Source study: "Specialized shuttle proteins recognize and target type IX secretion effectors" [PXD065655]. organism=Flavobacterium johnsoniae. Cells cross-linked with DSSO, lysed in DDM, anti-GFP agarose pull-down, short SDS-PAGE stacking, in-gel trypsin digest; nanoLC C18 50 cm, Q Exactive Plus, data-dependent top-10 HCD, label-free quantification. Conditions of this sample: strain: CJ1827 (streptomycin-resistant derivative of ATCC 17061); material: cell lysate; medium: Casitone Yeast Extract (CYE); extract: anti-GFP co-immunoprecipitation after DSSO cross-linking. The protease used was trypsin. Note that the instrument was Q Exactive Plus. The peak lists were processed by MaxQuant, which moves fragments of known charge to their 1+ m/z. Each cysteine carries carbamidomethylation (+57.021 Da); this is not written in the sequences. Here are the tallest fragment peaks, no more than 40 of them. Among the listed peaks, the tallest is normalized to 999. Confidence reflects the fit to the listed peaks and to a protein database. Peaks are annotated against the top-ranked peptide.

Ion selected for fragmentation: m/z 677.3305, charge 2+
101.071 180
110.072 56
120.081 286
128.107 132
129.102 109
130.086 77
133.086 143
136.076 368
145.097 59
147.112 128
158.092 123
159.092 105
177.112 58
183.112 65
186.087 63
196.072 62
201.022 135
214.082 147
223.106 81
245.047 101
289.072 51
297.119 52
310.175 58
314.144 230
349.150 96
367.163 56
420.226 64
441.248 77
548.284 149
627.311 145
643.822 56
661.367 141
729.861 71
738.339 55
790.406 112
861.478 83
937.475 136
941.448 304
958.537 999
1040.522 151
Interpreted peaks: 101.071 = imm Q, 120.081 = imm F, 129.102 = y1-H2O, 130.086 = y1-NH3, 147.112 = y1, 158.092 = a2, 159.092 = imm W, 186.087 = b2, 297.119 = b3-NH3, 314.144 = b3, 441.248 = y3, 627.311 = y5, 738.339 = y6-NH3, 941.448 = y7, 1040.522 = y8
Best candidate: NAQVWQGEFFK
Estimated probability: 0.99
Formula: C64H88N16O17 | Peptide ends: one end was not made by the enzyme | Order not shown by the fragments: N1-A2, W5-Q6, G7-E8